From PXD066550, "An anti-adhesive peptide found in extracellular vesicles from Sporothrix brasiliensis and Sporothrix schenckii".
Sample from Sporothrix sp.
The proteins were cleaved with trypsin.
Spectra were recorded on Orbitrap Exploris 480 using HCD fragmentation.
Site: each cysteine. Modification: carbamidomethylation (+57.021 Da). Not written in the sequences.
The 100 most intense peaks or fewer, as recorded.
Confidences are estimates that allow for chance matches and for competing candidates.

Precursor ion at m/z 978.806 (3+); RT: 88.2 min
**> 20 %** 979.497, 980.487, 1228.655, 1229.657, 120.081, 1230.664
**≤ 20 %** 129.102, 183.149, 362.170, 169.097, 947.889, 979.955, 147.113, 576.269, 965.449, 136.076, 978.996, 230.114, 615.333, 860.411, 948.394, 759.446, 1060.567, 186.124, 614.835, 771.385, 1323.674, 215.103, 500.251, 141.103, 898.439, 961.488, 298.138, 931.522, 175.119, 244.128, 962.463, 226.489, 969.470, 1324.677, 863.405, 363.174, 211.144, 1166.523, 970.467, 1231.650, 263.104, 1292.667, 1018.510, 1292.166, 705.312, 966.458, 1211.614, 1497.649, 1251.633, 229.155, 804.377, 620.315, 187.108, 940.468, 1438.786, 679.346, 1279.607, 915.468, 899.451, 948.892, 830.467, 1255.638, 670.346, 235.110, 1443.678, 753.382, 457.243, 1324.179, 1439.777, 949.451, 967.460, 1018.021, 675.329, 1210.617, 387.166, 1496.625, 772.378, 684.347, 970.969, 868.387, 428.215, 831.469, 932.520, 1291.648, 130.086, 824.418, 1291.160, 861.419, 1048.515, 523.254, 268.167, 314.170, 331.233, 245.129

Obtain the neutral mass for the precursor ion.
The calculation (m/z − 1.00728) × 3 returns 2933.396 Da.

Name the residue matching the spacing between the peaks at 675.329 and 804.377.
The residue matching the gap of 129.048 is glutamate (E), residue mass 129.043.

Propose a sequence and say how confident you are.
1) VDFVDVEYADDNNPLPAETASQNVALK: very high, 99%

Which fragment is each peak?
* 120.08 = F immonium
* 129.10 = y1-H2O
* 130.09 = y1-NH3
* 136.08 = Y immonium
* 147.11 = y1
* 187.11 = a2
* 215.10 = b2
* 298.14 = internal-PAE
* 314.17 = internal-VDV
* 331.23 = y3
* 362.17 = b3
* 363.17 = b3 iso1
* 576.27 = b5
* 614.84 = y12++
* 615.33 = y12++ iso1
* 675.33 = b6
* 759.45 = y7
* 804.38 = b7
* 830.47 = y8
* 831.47 = y8 iso1
* 931.52 = y9
* 932.52 = y9 iso1
* 940.47 = y18-NH3++
* 1060.57 = y10
* 1211.61 = y12-NH3
* 1228.66 = y12
* 1229.66 = y12 iso1
* 1230.66 = y12 iso2
* 1438.79 = y14
* 1439.78 = y14 iso1
* 1496.63 = b13

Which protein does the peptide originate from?
glutamine--fructose-6-phosphate transaminase (isomerizing) (GFA1, A0ABP0B3H2, Sporothrix eucalyptigena), residues 209 to 235 (shared; other genes: 1).

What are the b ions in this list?
b2, b3, b5, b6, b7 and b13.

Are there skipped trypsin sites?
Zero.

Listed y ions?
y1, y3, y7, y8, y9, y10, y12 and y14.